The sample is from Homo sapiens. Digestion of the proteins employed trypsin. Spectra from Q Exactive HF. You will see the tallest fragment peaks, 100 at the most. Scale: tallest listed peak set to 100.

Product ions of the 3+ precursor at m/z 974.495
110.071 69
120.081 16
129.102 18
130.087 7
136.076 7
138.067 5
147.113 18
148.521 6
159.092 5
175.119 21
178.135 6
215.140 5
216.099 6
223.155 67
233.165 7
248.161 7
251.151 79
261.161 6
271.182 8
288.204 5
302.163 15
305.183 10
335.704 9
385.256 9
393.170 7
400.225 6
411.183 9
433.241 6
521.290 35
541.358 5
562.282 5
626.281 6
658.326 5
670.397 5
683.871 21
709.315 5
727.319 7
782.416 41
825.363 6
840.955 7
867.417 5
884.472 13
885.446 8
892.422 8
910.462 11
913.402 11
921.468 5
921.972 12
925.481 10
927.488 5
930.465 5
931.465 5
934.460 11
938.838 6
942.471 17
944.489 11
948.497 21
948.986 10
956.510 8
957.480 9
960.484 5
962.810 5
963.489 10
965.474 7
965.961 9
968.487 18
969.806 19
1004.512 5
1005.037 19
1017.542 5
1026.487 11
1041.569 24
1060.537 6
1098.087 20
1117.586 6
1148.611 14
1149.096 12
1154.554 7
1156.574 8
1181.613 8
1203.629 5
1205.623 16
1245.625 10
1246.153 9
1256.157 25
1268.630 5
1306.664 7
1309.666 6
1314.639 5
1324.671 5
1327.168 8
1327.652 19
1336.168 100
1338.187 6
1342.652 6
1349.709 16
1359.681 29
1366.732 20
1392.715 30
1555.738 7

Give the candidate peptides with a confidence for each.
HLC[Carbamidomethyl]TNTWIQSTNVPIDIEEERPIR
Match confidence: very high

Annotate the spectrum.
1336.168: y22++ | 251.151: b2+ | 110.071: imm H | 223.155: a2+ | 782.416: y6-NH3+ | 521.290: y8++ | 1392.715: y23++ | 1256.157: y21++ | 1041.569: y8+ | 175.119: y1+ | 948.497: y16++ | 683.871: y11++ | 1098.087: y18++ | 1366.732: y11+ | 1327.652: y22-NH3++ | 1005.037: y17++ | 968.487: precursor-H2O+++ | 1349.709: y11-NH3+ | 1205.623: y20++ | 1148.611: y19++ | 884.472: y15++ | 1026.487: b8+ | 913.402: b7+ | 335.704: y5++ | 385.256: y3+ | 411.183: b3+ | 1327.168: y22-H2O++ | 271.182: y4++ | 393.170: b3-H2O+ | 727.319: b6+ | 1555.738: b13+ | 1154.554: b9+ | 840.955: y14++ | 626.281: b5+ | 400.225: y6++ | 216.099: internal-TN | 159.092: imm W | 670.397: y5+ | 541.358: y4+ | 709.315: b6-H2O+ | 288.204: y2+

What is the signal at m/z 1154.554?
The ion b9+ accounts for m/z 1154.554: the first 9 residues (HLCTNTWIQ), charge 1+.

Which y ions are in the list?
y1, y2, y3, y4, y5, y6, y8, y11, y14, y15, y16, y17, y18, y19, y20, y21, y22 and y23.

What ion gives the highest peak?
At m/z 1336.168: y22++, corresponding to the last 22 residues (CTNTWIQSTNVPIDIEEERPIR), charge 2+.

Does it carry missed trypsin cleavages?
Missed cleavages: none.